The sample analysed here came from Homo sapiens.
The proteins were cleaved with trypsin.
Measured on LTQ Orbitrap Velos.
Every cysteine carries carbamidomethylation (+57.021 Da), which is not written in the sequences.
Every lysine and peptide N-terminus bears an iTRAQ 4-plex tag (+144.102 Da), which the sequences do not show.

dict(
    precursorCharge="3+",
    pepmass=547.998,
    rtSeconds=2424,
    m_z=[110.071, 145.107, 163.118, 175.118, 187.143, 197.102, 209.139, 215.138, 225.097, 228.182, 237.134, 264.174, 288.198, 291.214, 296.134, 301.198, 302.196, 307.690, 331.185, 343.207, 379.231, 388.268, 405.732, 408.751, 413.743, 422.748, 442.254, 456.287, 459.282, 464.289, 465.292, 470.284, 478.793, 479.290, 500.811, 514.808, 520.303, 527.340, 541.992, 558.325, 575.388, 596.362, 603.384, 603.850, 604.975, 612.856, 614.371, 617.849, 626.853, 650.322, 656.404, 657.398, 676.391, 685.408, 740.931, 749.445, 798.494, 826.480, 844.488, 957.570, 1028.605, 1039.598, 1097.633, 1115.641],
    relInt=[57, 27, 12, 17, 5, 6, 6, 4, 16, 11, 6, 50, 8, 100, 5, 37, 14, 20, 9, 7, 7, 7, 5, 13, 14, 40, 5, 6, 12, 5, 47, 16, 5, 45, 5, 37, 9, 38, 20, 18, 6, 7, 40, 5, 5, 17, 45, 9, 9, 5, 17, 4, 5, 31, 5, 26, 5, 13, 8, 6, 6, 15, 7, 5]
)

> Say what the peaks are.
y(1) = 291.214 | y(3) = 527.340 | y(3)++ = 264.174 | y(4) = 614.371 | y(4)++ = 307.690 | y(5) = 685.408 | y(5)++ = 343.207 | y(6) = 798.494 | y(9) = 1039.598 | y(9)++ = 520.303 | y(10)++ = 656.404 | b(1) = 331.185 | b(2) = 603.384 | b(2)++ = 302.196 | b(4)++ = 379.231 | b(5) = 844.488 | b(5)++ = 422.748 | b(6) = 957.570 | b(6)++ = 479.290 | b(7) = 1028.605 | b(7)++ = 514.808 | b(8) = 1115.641 | b(8)++ = 558.325 | b(9)++ = 626.853 | b(10)++ = 676.391 | y(4)-H2O = 596.362 | b(5)-H2O = 826.480 | b(5)-H2O++ = 413.743 | b(6)-H2O++ = 470.284 | b(8)-H2O = 1097.633 | b(9)-H2O++ = 617.849 | a(2) = 575.388 | parent-H2O+++ = 541.992 | internal SH-CO = 197.102 | internal HV-CO = 209.139 | internal SH = 225.097 | internal HV = 237.134 | internal ASH = 296.134 | Imm-H = 110.071 | tag ion = 145.107

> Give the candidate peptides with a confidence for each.
WKPGSLASHVK (prob. 0.99)

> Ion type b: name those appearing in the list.
b1, b2, b4, b5, b6, b7, b8, b9 and b10.

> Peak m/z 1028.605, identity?
The peak at m/z 1028.605 belongs to b(7), i.e. the first 7 residues (WKPGSLA), charge 1+.

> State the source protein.
Cyclin-dependent kinase 1 (CDK1, P06493), residues 244 to 254.

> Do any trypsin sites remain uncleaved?
None.